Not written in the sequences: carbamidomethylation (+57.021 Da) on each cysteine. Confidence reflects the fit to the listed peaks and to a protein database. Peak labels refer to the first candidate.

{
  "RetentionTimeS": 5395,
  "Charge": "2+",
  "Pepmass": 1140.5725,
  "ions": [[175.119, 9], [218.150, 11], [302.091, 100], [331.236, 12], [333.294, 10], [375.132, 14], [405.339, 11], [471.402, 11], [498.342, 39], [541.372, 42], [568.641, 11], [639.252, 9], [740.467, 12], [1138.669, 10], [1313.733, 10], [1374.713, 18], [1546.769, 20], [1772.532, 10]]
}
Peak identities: 541.372 (y5), 1546.769 (y18), 1374.713 (y16), 375.132 (b4), 331.236 (y3), 740.467 (y8), 218.150 (y2)
ID: GADMIFVTAGM(ox)GGGTGTGAAPIIAK, probability 90%
PTMs: oxidation on M11 | Formula: C98H162N26O32S2 | Precursor error: +0.6 ppm | Precursor neutral mass: 2279.130 Da | Order not shown by the fragments: G1-M4, I5-V7, T8-A9, G10-T17, G18-A20, P21-I22, A24-K25

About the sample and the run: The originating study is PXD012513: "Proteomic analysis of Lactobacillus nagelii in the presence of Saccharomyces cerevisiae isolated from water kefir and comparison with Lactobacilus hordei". Experimental condition: organism: Liquorilactobacillus hordei; strain: TMW 1.1822; material: whole culture cells; treatment: none (single culture); time: 10 hour; medium: water kefir medium. Proteolysis was carried out with trypsin. The fragmentation method was HCD, and the measurements were made on Q Exactive HF.